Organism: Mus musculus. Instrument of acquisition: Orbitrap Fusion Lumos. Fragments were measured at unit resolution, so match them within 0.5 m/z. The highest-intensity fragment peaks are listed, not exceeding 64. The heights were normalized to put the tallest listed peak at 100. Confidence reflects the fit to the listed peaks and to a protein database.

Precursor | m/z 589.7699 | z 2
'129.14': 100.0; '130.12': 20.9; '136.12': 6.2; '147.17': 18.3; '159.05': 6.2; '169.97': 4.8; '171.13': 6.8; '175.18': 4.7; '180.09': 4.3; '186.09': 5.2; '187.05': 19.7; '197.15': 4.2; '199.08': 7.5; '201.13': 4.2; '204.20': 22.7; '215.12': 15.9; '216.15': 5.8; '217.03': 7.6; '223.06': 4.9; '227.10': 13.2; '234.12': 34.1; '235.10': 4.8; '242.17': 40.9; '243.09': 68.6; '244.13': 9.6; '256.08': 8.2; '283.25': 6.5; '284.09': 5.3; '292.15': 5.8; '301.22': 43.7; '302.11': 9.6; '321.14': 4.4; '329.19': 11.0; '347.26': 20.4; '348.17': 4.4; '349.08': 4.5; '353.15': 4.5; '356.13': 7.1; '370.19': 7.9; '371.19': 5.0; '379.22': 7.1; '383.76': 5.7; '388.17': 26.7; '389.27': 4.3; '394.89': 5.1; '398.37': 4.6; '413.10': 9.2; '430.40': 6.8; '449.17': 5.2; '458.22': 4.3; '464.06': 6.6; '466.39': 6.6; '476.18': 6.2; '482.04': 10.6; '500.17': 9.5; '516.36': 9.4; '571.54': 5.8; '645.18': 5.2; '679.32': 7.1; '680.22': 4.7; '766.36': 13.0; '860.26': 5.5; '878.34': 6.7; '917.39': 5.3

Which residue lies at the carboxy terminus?
Lysine, i.e. K.

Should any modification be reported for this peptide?
Yes. To report: cyclisation to pyroglutamate on the N-terminus.

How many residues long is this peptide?
11 residues.

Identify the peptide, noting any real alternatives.
(-17.03)-QDGESYKSPGK
Reliability: almost certain, 99%

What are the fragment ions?
mz,ion
129.14,y1-H2O
136.12,Imm-Y
147.17,y1
187.05,y2-NH3
199.08,a2
204.20,y2
227.10,b2
256.08,a3
283.25,y3-H2O
301.22,y3
370.19,y4-H2O
383.76,y7^2+
388.17,y4
389.27,y4 M+1
413.10,b4
500.17,b5
516.36,y5
645.18,b6-H2O
679.32,y6
766.36,y7
878.34,b8

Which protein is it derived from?
Junctional adhesion molecule C (Jam3, Q9D8B7), residues 277 to 287.

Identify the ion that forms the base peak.
The signal at m/z 129.14 is annotated y1-H2O: the last residue (K), charge 1+ after loss of water.

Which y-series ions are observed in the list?
y1, y2, y3, y4, y5, y6 and y7.

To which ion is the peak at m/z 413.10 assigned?
Ion: b4. m/z: 413.10. Corresponds to the first 4 residues (QDGE), charge 1+.